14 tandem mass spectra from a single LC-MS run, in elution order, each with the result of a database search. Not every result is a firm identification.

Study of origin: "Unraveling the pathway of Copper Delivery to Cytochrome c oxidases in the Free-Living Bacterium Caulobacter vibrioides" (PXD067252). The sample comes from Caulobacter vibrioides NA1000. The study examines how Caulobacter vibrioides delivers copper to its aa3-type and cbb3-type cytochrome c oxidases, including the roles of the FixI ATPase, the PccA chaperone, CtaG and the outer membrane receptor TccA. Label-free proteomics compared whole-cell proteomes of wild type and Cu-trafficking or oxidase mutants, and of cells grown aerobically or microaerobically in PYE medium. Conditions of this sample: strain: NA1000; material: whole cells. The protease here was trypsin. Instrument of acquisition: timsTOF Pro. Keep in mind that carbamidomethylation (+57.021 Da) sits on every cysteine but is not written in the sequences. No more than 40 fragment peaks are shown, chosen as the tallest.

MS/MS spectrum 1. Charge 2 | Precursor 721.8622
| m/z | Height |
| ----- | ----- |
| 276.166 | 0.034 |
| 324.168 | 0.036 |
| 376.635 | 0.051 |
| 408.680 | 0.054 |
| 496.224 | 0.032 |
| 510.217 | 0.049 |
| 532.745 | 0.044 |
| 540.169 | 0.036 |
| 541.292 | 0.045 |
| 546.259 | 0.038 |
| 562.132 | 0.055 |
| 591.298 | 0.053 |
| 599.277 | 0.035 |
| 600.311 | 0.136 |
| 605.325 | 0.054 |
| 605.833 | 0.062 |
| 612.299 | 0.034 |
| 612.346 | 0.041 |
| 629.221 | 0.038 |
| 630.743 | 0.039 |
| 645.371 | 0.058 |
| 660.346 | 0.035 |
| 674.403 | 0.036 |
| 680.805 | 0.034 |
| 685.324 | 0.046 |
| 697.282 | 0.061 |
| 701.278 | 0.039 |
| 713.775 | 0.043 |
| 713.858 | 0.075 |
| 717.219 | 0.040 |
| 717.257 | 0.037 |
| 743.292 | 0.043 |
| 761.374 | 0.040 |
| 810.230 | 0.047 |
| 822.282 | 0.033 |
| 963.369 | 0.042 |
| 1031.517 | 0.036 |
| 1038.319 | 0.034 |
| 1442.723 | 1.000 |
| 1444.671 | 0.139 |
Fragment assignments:
1031.517 y11
600.311 y13(2+) +AP
612.299 b6
591.298 y13-H2O(2+)
1442.723 parent
First choice: KDAPAETAPASASAR
Conf.: 60%
Also possible: another sequence or form, 40%

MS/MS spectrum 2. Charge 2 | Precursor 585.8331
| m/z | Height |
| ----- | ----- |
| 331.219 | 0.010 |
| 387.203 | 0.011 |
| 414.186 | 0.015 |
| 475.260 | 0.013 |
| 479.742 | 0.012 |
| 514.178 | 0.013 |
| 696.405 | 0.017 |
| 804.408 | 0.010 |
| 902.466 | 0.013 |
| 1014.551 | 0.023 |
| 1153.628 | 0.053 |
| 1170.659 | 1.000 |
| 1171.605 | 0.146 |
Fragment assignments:
475.260 y4
804.408 y7 +SLE
1014.551 y9 +LP
696.405 b6
387.203 y3-NH3
1170.659 parent
First choice: RLPSLEAQTR
Conf.: 90%
Also possible: none in contention
Modifications: none; Order taken from the database: L2-P3, S4-E6, A7-R10

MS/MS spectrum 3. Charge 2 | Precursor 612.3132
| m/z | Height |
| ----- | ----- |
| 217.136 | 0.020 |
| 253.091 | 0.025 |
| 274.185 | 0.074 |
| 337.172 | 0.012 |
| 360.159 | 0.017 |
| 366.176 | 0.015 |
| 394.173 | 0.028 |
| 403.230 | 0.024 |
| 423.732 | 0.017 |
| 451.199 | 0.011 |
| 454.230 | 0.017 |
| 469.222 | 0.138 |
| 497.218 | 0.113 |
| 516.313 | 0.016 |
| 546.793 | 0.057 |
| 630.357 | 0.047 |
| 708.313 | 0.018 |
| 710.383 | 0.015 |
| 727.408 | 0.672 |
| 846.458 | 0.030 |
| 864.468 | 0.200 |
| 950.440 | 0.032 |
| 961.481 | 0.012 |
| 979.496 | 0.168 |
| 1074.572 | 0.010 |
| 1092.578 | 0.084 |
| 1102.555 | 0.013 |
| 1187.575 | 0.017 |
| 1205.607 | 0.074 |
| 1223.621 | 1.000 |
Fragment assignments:
274.185 y2 +VR
403.230 y3 +E
516.313 y4 +I
630.357 y5 +N
727.408 y6 +P
864.468 y7 +H
979.496 y8 +D
1092.578 y9 +L
546.793 y9(2+)
360.159 b3 +MLD
497.218 b4 +H
708.313 b6 +PN
950.440 b8 +IE
710.383 y6-NH3
846.458 y7-H2O
423.732 y7-H2O(2+)
961.481 y8-H2O
1074.572 y9-H2O
217.136 a2
469.222 a4
1223.621 parent
253.091 DH internal
366.176 LDH internal
454.230 PNIE internal
First choice: MLDHPNIEVR
Conf.: 99%
Also possible: none in contention
Modifications: none; Order taken from the database: V9-R10

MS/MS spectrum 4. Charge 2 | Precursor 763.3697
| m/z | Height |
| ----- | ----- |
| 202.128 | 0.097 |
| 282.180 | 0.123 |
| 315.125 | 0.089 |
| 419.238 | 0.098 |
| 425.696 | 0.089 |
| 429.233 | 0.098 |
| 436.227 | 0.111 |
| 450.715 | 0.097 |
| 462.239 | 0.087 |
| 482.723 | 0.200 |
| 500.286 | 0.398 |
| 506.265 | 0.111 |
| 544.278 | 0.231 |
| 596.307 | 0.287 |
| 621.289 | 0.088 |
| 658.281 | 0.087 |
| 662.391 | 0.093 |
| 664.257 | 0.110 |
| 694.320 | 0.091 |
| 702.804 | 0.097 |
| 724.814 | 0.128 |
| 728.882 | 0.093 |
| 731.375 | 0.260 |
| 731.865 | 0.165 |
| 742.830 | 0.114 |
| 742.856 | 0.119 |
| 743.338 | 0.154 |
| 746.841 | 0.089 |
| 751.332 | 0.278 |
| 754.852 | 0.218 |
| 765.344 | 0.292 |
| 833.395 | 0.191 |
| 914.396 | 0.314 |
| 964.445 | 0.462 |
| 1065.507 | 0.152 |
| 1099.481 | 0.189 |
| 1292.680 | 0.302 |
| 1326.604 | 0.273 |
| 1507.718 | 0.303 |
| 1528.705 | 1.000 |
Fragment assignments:
500.286 y4
964.445 y8
482.723 y8(2+)
1065.507 y9 +T
425.696 y7-NH3(2+)
544.278 b5-H2O
731.375 parent-CH4SO(2+)
754.852 parent-NH3(2+)
First choice: M[Oxidation]SLLTPDHDPVER
Conf.: 90%
Also possible: none in contention
Modifications: oxidation on M1; Order taken from the database: M1-L4, P6-D9, P10-R13

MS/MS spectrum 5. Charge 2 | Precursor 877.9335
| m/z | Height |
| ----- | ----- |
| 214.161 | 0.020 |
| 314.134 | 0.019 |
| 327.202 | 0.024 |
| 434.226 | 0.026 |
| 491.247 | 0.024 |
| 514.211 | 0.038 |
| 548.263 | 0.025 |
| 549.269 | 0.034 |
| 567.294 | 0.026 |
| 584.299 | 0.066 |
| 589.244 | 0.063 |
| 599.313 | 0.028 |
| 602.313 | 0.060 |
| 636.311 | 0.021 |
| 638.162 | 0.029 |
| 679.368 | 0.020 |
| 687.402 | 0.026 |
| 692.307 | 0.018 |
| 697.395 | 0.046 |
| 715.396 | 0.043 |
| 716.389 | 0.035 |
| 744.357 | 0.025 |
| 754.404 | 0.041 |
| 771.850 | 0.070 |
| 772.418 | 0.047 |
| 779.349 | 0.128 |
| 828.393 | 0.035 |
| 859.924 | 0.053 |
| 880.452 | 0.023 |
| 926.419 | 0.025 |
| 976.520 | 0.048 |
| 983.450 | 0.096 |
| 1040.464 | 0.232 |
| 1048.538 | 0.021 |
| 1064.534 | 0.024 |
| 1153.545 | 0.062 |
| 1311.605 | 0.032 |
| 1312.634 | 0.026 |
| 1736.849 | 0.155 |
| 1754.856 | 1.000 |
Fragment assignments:
434.226 y4
491.247 y5 +G
548.263 y6 +G
692.307 y8 +GS
779.349 y9 +S
926.419 y10 +F
983.450 y11 +G
1040.464 y12 +G
1153.545 y13 +L
1311.605 y15 +GT
771.850 y18(2+) +GSS
828.393 y19(2+) +L
602.313 b7
715.396 b8 +L
772.418 b9 +G
976.520 b11 +GF
584.299 b7-H2O
697.395 b8-H2O
754.404 b9-H2O
687.402 a8
1754.856 parent
First choice: VLGSSGTLGGFSGSGGGETK
Conf.: 99%
Also possible: none in contention
Modifications: none; Order taken from the database: G3-S5, G6-T7, G13-S14, G17-K20

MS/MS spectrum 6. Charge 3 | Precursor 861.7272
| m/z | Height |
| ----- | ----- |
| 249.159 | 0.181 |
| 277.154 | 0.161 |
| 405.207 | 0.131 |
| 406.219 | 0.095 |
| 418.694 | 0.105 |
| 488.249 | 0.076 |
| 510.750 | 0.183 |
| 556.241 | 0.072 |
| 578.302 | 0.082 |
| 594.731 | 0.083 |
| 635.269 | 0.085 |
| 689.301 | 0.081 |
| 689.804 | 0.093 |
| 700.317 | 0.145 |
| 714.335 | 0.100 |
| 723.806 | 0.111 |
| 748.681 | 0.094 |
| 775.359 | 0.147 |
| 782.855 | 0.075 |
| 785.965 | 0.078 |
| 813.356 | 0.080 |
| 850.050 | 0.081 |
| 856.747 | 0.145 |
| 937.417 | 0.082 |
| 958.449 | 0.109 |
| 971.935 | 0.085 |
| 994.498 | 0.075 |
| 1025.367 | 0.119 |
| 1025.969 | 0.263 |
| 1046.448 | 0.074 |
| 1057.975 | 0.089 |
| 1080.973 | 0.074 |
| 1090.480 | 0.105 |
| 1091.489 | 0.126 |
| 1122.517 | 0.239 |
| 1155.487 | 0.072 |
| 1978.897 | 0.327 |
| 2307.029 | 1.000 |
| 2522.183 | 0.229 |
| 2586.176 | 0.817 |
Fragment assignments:
418.694 y8(2+)
510.750 y10(2+) +LA
1978.897 y19
2307.029 y23
277.154 b2 +YL
405.207 b4 +GA
689.301 b13(2+)
1080.973 y21-H2O(2+)
723.806 b14-H2O(2+)
249.159 a2
689.804 b13(2+) 13C
First choice: YLGAEAGFHACEASVLAHGGM[Oxidation]GYAK
Conf.: 90%
Also possible: none in contention
Modifications: oxidation on M21; Order taken from the database: Y1-L2, G3-A4, E5-A6, G7-A13, S14-V15, L16-A17, H18-K25

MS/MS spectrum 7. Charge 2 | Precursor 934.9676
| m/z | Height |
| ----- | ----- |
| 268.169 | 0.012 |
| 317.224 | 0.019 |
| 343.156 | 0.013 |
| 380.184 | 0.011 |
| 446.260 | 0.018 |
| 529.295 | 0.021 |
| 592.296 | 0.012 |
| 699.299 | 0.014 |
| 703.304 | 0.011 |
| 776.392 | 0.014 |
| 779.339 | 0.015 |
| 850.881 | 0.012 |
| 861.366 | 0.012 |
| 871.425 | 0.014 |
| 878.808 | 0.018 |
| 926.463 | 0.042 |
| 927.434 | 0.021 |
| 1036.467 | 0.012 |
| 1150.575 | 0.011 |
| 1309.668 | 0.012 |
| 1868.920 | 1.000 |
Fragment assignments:
317.224 y3 +GIK
446.260 y4 +E
592.296 y11(2+)
343.156 b4
871.425 y8-NH3
926.463 parent-NH3(2+)
1868.920 parent
First choice: AGVDTIEHASLVDDEGIK
Conf.: 60%
Also possible: another sequence or form, 40%

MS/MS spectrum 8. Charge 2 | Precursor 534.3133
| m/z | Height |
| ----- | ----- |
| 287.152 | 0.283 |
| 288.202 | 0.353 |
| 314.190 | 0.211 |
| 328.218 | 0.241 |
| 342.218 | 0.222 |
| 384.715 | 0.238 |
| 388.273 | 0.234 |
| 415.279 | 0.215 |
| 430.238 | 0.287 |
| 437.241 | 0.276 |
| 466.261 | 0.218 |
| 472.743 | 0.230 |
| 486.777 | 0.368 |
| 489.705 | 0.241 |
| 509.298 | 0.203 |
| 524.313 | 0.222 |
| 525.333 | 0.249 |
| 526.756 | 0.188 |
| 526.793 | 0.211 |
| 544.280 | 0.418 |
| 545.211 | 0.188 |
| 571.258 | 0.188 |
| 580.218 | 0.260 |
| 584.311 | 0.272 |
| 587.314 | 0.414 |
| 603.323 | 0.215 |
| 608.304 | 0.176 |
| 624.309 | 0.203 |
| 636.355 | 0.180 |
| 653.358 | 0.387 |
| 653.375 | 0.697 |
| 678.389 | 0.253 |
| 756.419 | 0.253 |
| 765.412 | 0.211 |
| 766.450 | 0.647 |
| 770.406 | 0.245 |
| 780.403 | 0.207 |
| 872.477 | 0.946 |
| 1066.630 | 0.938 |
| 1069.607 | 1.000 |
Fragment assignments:
288.202 y2 +LR
653.375 y5 +EHV
766.450 y6 +L
636.355 y5-NH3
First choice: STLLEHVLR
Conf.: 90%
Also possible: none in contention
Modifications: none; Order taken from the database: S1-L3, E5-V7, L8-R9

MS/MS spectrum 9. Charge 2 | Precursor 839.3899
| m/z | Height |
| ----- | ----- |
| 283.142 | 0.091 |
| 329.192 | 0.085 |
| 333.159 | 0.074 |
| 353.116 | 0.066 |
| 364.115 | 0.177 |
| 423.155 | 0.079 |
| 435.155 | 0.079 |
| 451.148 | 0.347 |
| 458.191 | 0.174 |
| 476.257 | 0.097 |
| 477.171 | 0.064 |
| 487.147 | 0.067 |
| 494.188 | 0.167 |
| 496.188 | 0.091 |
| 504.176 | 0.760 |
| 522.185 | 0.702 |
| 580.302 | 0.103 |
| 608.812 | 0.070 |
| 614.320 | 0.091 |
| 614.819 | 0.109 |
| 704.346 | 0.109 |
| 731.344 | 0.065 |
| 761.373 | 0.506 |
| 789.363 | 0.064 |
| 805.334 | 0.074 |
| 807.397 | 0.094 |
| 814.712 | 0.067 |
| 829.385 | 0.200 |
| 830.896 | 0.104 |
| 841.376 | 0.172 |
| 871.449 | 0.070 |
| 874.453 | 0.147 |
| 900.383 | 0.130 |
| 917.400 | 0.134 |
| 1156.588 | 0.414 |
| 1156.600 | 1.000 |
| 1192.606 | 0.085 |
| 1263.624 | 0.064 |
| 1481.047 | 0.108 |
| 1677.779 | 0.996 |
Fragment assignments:
329.192 y3 +GPR
476.257 y4 +F
704.346 y6 +PM
761.373 y7 +G
874.453 y8 +L
1156.588 y11 +PGQ
614.320 y12(2+) +A
364.115 b3 +TM[Oxidation]D
451.148 b4 +S
522.185 b5 +A
917.400 b9
504.176 b5-H2O
900.383 b9-NH3
423.155 a4
494.188 a5
614.819 y12(2+) 13C
First choice: TM[Oxidation]DSAPGQLGPMFGPR
Conf.: 99%
Also possible: none in contention
Modifications: oxidation on M2; Order taken from the database: T1-D3, P6-Q8, P11-M12, G14-R16

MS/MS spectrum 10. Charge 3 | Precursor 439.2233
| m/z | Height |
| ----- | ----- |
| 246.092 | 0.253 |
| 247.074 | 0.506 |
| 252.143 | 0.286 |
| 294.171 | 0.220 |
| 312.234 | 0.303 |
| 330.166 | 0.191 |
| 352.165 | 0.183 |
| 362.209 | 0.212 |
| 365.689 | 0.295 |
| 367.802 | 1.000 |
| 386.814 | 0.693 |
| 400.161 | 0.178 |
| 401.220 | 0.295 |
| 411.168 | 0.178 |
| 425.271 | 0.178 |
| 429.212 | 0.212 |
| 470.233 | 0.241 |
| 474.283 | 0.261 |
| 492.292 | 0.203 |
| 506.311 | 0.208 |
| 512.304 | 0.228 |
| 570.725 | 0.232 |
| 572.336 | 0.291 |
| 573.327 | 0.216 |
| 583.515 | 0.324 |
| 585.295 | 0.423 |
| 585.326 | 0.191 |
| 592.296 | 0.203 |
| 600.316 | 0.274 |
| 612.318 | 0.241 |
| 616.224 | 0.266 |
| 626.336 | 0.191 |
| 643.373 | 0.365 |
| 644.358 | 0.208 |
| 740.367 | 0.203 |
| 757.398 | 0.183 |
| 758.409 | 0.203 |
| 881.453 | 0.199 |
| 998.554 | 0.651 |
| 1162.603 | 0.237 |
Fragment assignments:
572.336 y4
643.373 y5 +A
757.398 y6 +N
998.554 y9 +GAL
247.074 b2 +MD
626.336 y5-NH3
First choice: MDAGALNAFLHR
Conf.: 90%
Also possible: none in contention
Modifications: none; Order taken from the database: M1-D2, G4-L6, F9-R12

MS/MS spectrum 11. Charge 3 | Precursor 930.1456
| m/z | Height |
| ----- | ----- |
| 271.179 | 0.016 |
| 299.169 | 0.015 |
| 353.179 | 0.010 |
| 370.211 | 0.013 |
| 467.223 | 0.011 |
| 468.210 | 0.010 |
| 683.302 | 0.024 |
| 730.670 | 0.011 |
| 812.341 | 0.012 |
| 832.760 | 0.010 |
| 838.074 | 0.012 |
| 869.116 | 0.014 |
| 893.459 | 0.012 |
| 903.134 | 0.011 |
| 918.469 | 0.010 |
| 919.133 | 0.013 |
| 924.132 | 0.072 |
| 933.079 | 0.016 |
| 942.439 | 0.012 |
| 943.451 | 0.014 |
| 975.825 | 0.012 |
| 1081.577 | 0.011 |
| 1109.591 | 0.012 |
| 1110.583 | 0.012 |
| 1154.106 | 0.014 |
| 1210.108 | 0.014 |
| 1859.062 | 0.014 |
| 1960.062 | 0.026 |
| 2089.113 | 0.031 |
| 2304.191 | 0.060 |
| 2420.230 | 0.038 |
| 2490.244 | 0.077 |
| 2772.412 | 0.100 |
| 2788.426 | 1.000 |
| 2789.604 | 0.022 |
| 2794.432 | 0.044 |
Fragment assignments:
1960.062 y18
2089.113 y19 +E
2304.191 y22 +SGA
1210.108 y23(2+) +D
2490.244 y24 +A
299.169 b3 +QGL
370.211 b4 +A
942.439 b10
353.179 b4-NH3
467.223 b5-H2O
468.210 b5-NH3
683.302 b8-NH3
812.341 b9-NH3
271.179 a3
924.132 parent-H2O(3+)
2788.426 parent
First choice: QGLADSGAELCGLTM[Oxidation]KPVGQIVEASLK
Conf.: 60%
Also possible: another sequence or form, 40%

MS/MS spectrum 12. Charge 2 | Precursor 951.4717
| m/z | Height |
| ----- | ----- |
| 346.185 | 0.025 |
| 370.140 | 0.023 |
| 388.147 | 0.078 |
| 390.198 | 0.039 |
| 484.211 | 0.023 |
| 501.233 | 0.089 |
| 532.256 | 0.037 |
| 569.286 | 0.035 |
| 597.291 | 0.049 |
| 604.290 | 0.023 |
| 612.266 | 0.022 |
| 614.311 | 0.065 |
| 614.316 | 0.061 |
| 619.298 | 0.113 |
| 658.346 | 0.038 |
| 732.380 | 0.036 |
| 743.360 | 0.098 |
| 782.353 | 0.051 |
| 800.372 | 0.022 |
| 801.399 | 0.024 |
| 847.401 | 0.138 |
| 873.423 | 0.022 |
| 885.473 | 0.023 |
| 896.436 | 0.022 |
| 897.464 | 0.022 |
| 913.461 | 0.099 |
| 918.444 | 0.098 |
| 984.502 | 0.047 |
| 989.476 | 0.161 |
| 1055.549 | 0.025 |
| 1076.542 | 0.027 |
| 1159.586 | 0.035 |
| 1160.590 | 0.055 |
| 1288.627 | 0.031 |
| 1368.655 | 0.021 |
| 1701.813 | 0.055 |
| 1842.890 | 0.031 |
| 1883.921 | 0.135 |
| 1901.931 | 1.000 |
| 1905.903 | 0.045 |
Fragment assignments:
346.185 y3 +NGR
532.256 y4 +W
619.298 y5 +S
732.380 y6 +L
847.401 y7 +D
918.444 y8 +A
989.476 y9 +A
1159.586 y11 +GL
1288.627 y12 +E
1701.813 y16
501.233 b5
614.316 b6 +I
743.360 b7 +E
800.372 b8 +G
913.461 b9 +L
984.502 b10 +A
1055.549 b11 +A
484.211 b5-NH3
597.291 b6-NH3
896.436 b9-NH3
885.473 a9
1901.931 parent
388.147 SDGQ internal
First choice: LSDGQIEGLAADLSWNGR
Conf.: 99%
Also possible: none in contention
Modifications: none; Order taken from the database: L1-S2, D3-Q5, N16-R18

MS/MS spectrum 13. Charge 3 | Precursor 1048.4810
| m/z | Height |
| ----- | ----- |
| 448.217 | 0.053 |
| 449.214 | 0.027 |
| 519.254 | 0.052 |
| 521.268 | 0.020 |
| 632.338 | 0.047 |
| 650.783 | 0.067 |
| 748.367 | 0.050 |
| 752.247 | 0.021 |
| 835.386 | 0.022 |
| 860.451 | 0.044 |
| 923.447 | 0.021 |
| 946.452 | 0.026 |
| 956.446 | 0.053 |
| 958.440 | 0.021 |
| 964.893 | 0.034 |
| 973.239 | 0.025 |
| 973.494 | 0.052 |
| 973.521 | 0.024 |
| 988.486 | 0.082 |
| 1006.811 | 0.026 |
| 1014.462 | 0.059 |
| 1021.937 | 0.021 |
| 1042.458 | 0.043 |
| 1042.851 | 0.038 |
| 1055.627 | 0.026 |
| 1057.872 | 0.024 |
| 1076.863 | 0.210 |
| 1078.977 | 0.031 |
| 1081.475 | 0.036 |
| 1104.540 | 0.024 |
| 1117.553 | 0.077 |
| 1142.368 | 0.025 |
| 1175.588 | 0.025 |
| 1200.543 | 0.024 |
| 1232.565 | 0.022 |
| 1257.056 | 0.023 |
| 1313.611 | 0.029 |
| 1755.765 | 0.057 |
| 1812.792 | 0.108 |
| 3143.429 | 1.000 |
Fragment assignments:
448.217 y4
519.254 y5 +A
632.338 y6 +L
860.451 y8 +LD
1117.553 y11 +GAE
835.386 b7
1812.792 b16
956.446 b17(2+) +V
1042.458 b19(2+) +DG
3143.429 parent
First choice: YLKDDAEMDAFLVDEGVDGAELDLASGER
Conf.: 90%
Also possible: none in contention
Modifications: none; Order taken from the database: Y1-E7, M8-G16, A20-E21, L22-D23, S26-R29

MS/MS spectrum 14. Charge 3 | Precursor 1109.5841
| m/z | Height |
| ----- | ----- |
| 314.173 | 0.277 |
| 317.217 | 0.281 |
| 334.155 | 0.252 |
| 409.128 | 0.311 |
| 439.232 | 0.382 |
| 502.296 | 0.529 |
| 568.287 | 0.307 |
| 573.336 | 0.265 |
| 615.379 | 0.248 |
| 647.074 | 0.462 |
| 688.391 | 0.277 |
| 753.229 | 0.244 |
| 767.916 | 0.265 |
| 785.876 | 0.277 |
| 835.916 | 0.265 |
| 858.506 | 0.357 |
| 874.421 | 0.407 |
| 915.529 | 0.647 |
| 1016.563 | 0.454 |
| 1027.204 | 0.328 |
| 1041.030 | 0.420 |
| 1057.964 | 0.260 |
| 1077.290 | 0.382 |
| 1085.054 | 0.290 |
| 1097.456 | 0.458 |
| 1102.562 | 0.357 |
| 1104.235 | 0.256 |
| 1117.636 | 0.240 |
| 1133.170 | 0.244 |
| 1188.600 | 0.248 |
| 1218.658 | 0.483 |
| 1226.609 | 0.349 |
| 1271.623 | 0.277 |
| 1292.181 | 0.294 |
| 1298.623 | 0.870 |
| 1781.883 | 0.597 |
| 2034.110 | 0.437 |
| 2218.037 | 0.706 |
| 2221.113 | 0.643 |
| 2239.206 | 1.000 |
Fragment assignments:
317.217 y3 +GLK
502.296 y5 +AN
573.336 y6 +A
858.506 y9 +ATL
915.529 y10 +G
1016.563 y11 +T
1117.636 y12 +T
1218.658 y13 +T
874.421 b9
1298.623 b15
1781.883 b20
314.173 AEL internal
439.232 PAAGAA internal
First choice: IVESSGATEGAPAAGAAELVVDITTTGATLAANGLK
Conf.: 90%
Also possible: none in contention
Modifications: none; Order taken from the database: I1-E9, G10-G15, A16-V20, V21-I23, A28-L30, A32-N33, G34-K36